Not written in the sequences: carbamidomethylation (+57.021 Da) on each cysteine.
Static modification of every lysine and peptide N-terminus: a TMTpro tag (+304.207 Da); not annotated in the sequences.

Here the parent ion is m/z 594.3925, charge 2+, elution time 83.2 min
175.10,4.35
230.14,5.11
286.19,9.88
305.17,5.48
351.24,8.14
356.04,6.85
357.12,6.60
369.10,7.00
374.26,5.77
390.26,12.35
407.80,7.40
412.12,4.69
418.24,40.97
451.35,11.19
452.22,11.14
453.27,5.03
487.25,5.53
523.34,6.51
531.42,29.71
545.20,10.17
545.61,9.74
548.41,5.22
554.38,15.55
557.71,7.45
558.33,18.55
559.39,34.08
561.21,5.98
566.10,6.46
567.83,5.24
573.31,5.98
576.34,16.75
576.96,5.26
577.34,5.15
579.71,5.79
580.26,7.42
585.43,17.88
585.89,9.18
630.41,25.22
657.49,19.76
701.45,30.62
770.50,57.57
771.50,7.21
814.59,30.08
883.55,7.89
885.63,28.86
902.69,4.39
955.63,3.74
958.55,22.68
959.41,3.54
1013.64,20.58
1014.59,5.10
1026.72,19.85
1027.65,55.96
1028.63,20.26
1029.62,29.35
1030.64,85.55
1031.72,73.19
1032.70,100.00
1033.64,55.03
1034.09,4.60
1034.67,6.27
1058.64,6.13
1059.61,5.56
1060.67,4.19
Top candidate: LLVALAQR (confidence 99%)
Precursor error: -1.5 ppm
Bond coverage: 7 of 7
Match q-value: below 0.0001
Species: Streptomyces formicae
Neutral mass: 1186.770 Da
Ions assigned:
- y1, 175.10
- y2-NH3, 286.19
- y3, 374.26
- a1, 390.26
- b1, 418.24
- y4, 487.25
- b2, 531.42
- y5, 558.33
- p-H2O 2+, 585.43
- b3, 630.41
- y6, 657.49
- b4, 701.45
- y7, 770.50
- y7 13C, 771.50
- b5, 814.59
- b6, 885.63
- b7, 1013.64
- b7 13C, 1014.59

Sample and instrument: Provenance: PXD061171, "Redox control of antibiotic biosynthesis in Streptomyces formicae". The sample under study is from Streptomyces formicae. Digestion of the proteins employed trypsin. Instrument = Orbitrap Eclipse; fragmentation = CID. Fragment masses are of low resolution, good to about 0.5 m/z.